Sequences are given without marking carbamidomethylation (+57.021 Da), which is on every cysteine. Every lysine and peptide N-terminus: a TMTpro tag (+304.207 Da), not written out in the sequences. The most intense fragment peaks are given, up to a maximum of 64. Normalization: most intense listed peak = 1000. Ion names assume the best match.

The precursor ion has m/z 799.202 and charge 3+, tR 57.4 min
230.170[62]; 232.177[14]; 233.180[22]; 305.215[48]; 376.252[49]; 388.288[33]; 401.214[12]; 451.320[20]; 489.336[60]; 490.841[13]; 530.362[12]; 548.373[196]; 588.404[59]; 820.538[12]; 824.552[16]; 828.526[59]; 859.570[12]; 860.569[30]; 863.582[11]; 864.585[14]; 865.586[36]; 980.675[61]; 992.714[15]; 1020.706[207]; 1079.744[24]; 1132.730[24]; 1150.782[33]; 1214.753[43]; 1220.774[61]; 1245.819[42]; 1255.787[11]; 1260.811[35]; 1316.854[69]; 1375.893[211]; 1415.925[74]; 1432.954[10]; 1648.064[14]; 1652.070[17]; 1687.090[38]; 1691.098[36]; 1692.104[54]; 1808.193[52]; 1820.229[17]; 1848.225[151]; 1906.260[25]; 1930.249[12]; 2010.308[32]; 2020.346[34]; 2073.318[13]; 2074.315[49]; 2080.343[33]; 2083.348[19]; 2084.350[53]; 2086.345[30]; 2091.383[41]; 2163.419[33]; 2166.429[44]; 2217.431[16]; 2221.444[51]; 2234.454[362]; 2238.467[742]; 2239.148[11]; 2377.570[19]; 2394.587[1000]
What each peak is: 1375.893 is y7, 1020.706 is b4, 548.373 is y2, 1848.225 is b9, 1415.925 is b8, 1316.854 is b7, 980.675 is y3, 489.336 is b2, 588.404 is b3, 828.526 is int. PQAVK, 1808.193 is y8, 376.252 is b1, 305.215 is whole tag, 1245.819 is b6, 2020.346 is y10, 1150.782 is y5, 1079.744 is y4, 451.320 is y1, 1820.229 is a9, 992.714 is a4, 490.841 is y3^2+, 530.362 is y2-H2O
Suggested sequence: ALVKPQAVKPK (high, 99%)
Modified residues: only the fixed ones | Chemical formula: C87[13C]28H199N19[15N]8O25 | Theoretical neutral mass: 2394.5833 Da | Matched intensity: 32% | Observed mass: 2394.584 Da

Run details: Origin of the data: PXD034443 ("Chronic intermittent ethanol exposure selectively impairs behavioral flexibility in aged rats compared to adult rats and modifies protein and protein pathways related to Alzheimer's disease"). Sample species: Rattus norvegicus. Digest: trypsin. The instrument used was Q Exactive HF.